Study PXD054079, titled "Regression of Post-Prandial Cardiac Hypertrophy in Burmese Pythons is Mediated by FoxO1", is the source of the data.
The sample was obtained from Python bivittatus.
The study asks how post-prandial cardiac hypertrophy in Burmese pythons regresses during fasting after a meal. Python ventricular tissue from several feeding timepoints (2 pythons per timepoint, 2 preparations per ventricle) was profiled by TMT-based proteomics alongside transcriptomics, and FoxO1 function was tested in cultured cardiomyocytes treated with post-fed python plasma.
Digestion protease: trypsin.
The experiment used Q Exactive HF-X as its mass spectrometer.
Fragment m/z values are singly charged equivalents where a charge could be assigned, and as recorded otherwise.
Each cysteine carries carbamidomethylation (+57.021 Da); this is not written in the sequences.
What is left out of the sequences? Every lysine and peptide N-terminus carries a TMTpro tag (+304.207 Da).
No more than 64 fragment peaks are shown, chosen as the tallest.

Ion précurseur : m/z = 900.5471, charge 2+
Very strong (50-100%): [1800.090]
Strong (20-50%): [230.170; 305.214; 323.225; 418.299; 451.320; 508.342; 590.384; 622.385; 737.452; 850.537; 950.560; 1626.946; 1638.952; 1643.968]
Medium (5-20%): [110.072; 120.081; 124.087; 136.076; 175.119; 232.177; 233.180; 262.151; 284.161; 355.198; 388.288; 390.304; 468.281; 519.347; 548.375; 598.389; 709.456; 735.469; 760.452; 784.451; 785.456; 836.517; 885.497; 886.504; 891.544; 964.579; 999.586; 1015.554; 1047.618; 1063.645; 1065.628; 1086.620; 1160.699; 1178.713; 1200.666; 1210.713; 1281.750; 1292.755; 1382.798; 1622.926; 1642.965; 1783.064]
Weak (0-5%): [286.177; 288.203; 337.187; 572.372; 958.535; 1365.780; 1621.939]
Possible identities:
#1 LTAFINTLNGK - confident, 99%
Molecular formula: C70[13C]14H140N16[15N]4O22 | Mass error: -0.3 ppm | Bonds covered: 10 of 10 | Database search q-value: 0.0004 | Residues the ladder does not order: none
Peak identities: 120.081 imm(F), 305.214 intact tag, 390.304 a1, 418.299 b1, 451.320 y1, 508.342 y2, 519.347 b2, 572.372 b3-H2O, 590.384 b3, 622.385 y3, 709.456 a4, 735.469 y4, 737.452 b4, 836.517 y5, 850.537 b5, 891.544 prec-H2O²⁺, 950.560 y6, 964.579 b6, 1047.618 b7-H2O, 1063.645 y7, 1065.628 b7, 1160.699 b8-H2O, 1178.713 b8, 1210.713 y8, 1281.750 y9, 1292.755 b9, 1365.780 y10-NH3, 1382.798 y10, 1800.090 prec